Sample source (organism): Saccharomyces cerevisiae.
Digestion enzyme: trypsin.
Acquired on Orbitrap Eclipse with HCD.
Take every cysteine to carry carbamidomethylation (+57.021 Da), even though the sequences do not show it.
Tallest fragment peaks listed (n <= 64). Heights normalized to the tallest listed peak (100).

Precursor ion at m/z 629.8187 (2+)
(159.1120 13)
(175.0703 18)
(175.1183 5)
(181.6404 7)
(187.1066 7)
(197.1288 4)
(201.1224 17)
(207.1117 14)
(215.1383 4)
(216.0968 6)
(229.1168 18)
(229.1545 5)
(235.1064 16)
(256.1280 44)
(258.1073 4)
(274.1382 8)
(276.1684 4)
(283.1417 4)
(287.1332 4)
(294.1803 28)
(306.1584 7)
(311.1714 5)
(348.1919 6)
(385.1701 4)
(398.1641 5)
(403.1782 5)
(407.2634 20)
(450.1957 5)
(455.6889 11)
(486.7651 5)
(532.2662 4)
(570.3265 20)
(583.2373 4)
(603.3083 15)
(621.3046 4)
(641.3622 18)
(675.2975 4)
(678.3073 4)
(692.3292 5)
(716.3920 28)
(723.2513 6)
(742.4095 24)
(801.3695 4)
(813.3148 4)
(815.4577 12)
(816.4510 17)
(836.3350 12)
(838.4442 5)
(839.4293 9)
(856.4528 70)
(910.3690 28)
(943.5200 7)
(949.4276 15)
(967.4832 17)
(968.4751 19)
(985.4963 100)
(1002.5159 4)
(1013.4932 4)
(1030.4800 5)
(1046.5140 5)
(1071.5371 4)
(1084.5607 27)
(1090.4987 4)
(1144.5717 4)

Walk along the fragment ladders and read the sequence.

Since the precursor at m/z 629.8187 has charge 2+, its neutral mass is 1257.623 Da.

y ions in order from the C-terminus, measured from water plus a proton (19.018):
y2 294.1803: +275.1625 = a gap that may be F + K (this step gives no order)
y3 407.2634: +113.0831 = L/I
y4 570.3265: +163.0631 = Y
y5 641.3622: +71.0357 = A
y6 742.4095: +101.0473 = T
y7 856.4528: +114.0433 = N
y8 985.4963: +129.0435 = E
y9 1084.5607: +99.0644 = V
How far from the last y ion to MH+? 174.07 = possibly S + S

b series, reading in from the N-terminus, initial value a proton (1.007):
b2 175.0703: +174.0630 = possibly S + S
b3 274.1382: +99.0679 = V
b4 403.1782: +129.0400 = E

From these steps alone: <174.0630>VENTAYL<275.1625>. Any L could be I.

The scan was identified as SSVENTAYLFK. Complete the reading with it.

174.0630: SS, 174.064 by calculation
275.1625: FK, 275.163 by calculation
The whole peptide comes to 1257.624 Da, against 1257.623 measured.

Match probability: 99%
Marked peaks: 294.1803 is y2; 407.2634 is y3; 570.3265 is y4; 641.3622 is y5; 742.4095 is y6; 856.4528 is y7; 985.4963 is y8; 1084.5607 is y9; 175.0703 is b2; 274.1382 is b3; 403.1782 is b4; 276.1684 is y2-H2O; 838.4442 is y7-H2O; 839.4293 is y7-NH3; 967.4832 is y8-H2O; 968.4751 is y8-NH3; 256.1280 is b3-H2O; 385.1701 is b4-H2O; 621.3046 is precursor-NH3++; 159.1120 is internal SV-CO; 187.1066 is internal SV; 201.1224 is internal VE-CO; 207.1117 is internal AY-CO; 216.0968 is internal NT; 229.1168 is internal VE; 235.1064 is internal AY; 287.1332 is internal NTA; 348.1919 is internal AYL; 450.1957 is internal NTAY